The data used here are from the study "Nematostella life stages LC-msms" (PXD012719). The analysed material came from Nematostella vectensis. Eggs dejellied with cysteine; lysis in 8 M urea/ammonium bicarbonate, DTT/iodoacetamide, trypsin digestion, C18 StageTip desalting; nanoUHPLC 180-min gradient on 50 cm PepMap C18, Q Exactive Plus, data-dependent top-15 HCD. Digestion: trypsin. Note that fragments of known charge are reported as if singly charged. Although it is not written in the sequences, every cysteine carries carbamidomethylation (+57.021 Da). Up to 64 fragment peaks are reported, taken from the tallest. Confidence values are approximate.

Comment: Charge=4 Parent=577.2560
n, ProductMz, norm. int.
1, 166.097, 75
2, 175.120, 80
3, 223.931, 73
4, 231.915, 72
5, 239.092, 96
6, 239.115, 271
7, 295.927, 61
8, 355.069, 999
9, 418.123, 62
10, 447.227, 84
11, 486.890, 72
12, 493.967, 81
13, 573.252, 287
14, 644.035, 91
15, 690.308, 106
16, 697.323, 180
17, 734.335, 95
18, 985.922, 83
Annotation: y1 (175.120) | y4 (447.227) | y12++ (697.323) | y17++ (985.922) | b2 (239.115)
Candidate: HTPDGNQYSEREDKSDGQSR (probable)
PTMs: none; Elemental formula: C91H140N32O39; Calculated mass: 2304.9955 Da; Error: -0.3 ppm; Explained intensity: 24%; Bond coverage: 5 of 19; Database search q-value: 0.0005; Source protein: CHAT domain-containing protein (NEMVEDRAFT_v1g247306, A7STE7); Residues the ladder does not order: H1-T2, D4-Y8, S9-D16, G17-S19